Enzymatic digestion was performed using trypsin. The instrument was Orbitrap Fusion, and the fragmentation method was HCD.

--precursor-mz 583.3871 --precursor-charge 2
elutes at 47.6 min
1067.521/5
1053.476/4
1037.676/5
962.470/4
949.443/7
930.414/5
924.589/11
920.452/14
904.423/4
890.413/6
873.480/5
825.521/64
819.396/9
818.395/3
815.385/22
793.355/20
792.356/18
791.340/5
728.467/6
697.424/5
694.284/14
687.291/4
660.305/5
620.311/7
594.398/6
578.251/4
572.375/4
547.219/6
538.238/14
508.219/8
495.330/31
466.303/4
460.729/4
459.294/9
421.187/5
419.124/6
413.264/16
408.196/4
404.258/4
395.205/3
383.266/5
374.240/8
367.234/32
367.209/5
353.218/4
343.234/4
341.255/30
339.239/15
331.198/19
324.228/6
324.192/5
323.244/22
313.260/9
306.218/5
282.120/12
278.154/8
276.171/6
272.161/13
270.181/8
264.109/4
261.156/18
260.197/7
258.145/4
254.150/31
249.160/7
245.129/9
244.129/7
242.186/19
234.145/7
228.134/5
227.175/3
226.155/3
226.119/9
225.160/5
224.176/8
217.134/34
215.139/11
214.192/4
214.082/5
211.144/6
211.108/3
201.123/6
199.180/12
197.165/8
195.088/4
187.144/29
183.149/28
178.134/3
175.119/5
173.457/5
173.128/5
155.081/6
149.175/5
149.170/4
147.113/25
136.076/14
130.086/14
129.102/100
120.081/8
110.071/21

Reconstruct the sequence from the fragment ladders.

Charge 2+ and m/z 583.3871 put the neutral mass of the precursor at 1164.760 Da.

Reading from the C-terminal end, the y series starts at water plus a proton (19.018):
y1 147.113: +128.095 = K
y2 234.145: +87.032 = S
y3 331.198: +97.053 = P
y4 459.294: +128.096 = K
y5 572.375: +113.081 = L/I
y(n) 728.467: +156.092 = perhaps R, or G + V (order unknown)
y(n) 825.521: +97.054 = P
y(n) 924.589: +99.068 = V
y(n) 1037.676: +113.087 = L/I
Intact peptide (MH+) less the final y ion: 128.09 = K

b series read N-terminus first; origin at a proton (1.007):
b2 242.186: +241.179 = perhaps K + L/I (order unknown)
b3 341.255: +99.069 = V
b5 495.330: +154.075 = perhaps G + P (order unknown)
b6 594.398: +99.068 = V

Between the cleavages of b 495.330 and y 728.467, by the precursor mass: 57.02 = G

KLVPGVLKPSK is the matched peptide, and its calculated mass is 1164.759 Da. Note that the steps do not separate L from I.

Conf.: 99%
Ion assignments:
y1: 147.113
y2: 234.145
y3: 331.198
y4: 459.294
y5: 572.375
y7: 728.467
y8: 825.521
y8(2+): 413.264
y9: 924.589
y10: 1037.676
b2: 242.186
b3: 341.255
b5: 495.330
b6: 594.398
y1-H2O: 129.102
y1-NH3: 130.086
y8-H2O(2+): 404.258
b2-H2O: 224.176
b2-NH3: 225.160
b3-H2O: 323.244
b3-NH3: 324.228
a2: 214.192
a3: 313.260
internal VPG: 254.150
internal GVL: 270.181
internal LKP: 339.239
internal VPGV: 353.218
internal LVPG: 367.234
Further peaks fit a co-eluting peptide: TLGVVGESGC[+57.0215]GK/2 at m/z 582.29, with b2 215.139, b3 272.161, y4 421.187, y5 508.219, y7 694.284, y8 793.355, y10 949.443